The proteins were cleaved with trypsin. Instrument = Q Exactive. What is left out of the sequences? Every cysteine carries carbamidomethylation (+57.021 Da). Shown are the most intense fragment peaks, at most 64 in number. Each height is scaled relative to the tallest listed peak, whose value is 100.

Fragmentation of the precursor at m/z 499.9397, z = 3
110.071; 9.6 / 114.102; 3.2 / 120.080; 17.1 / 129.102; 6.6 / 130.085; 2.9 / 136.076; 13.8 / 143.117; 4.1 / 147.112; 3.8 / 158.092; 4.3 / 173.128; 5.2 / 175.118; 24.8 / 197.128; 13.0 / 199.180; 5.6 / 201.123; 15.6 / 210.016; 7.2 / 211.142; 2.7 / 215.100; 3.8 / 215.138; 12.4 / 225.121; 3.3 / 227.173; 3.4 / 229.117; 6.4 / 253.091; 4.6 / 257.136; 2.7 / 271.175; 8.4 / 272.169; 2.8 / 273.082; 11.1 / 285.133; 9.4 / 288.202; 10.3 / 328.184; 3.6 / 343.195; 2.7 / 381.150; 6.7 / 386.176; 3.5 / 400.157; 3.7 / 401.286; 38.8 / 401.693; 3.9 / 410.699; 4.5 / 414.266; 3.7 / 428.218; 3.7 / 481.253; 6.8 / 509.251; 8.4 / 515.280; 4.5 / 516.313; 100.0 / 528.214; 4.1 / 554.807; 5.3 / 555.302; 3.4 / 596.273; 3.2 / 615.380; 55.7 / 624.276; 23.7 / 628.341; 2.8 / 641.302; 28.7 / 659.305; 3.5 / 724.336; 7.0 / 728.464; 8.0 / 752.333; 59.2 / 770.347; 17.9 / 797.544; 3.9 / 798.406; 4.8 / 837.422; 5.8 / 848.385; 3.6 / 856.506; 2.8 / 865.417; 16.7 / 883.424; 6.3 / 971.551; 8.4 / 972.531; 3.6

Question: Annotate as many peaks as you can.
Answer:
y1 +R: 175.118
y2 +L: 288.202
y3 +L: 401.286
y4 +D: 516.313
y5 +V: 615.380
y6 +I: 728.464
y8 +DQ: 971.551
y9²⁺ +H: 554.807
y10²⁺ +F: 628.341
b6: 770.347
b7 +I: 883.424
y1-NH3: 158.092
y2-NH3: 271.175
b2-H2O: 225.121
b4-H2O: 509.251
b5-H2O: 624.276
b6-H2O: 752.333
b7-H2O: 865.417
a2: 215.138
int. LL-CO: 199.180
int. DL-CO: 201.123
int. VD: 215.100
int. LL: 227.173
int. DL: 229.117
int. HD: 253.091
int. FH: 285.133
int. IVD: 328.184
int. HDQ: 381.150
int. FHD: 400.157
imm. H: 110.071
imm. F: 120.080

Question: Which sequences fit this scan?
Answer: {"ELFHDQIVDLLR": "99%"}

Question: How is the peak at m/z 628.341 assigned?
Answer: mz=628.341; ion=y10²⁺; description=the last 10 residues (FHDQIVDLLR), charge 2+

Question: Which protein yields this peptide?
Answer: ThiF family protein (TGGT1_311500, S7W1Y2), residues 353 to 364.

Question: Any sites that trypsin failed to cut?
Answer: The peptide contains none.